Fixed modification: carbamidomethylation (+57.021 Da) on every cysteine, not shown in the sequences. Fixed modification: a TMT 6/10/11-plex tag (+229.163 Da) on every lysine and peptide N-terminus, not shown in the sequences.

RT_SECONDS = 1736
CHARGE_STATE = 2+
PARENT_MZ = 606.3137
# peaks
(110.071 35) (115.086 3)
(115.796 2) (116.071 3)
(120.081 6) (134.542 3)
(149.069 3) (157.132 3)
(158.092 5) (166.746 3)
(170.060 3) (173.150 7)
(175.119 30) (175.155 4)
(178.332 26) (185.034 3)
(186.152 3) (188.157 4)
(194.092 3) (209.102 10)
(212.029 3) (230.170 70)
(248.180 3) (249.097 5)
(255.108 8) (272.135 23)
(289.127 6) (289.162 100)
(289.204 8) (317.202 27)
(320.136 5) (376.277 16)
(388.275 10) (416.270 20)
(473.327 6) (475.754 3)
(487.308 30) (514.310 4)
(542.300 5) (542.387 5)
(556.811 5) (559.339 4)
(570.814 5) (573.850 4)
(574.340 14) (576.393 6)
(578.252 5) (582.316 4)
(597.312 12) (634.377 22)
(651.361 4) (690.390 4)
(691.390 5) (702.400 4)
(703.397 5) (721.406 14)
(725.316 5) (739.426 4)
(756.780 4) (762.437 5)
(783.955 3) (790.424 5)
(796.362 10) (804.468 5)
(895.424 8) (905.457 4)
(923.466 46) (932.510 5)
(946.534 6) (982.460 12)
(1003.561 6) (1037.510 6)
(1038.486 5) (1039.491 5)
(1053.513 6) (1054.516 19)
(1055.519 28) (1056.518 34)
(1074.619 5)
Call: SVAFSSDNR (confidence 99%)
Formula: C48[13C]4H83N14[15N]O18; Precursor error: -1.4 ppm; Share of listed intensity explained: 54%; Bond coverage: 7 of 8; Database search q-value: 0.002; Taxon: Homo sapiens; Precursor neutral mass: 1210.613 Da; Specificity: one end was not made by the enzyme
Peak annotations: Imm-F at 120.081 | y1-NH3 at 158.092 | y1 at 175.119 | intact tag at 230.170 | y2-NH3 at 272.135 | y2 at 289.162 | a1 at 289.204 | b1 at 317.202 | a2 at 388.275 | b2 at 416.270 | b3 at 487.308 | y5 at 578.252 | parent-H2O(2+) at 597.312 | b4 at 634.377 | b5-H2O at 703.397 | b5 at 721.406 | y6 at 725.316 | b6-H2O at 790.424 | y7 at 796.362 | y8 at 895.424 | b7-H2O at 905.457 | b7 at 923.466 | b8 at 1037.510

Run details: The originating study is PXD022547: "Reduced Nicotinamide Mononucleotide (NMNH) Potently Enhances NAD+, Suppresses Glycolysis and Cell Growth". Sample origin: Homo sapiens. Recorded for this sample: material: cultured cells. Protein digestion was performed with trypsin. Spectra from Orbitrap Fusion Lumos, fragmentation method HCD.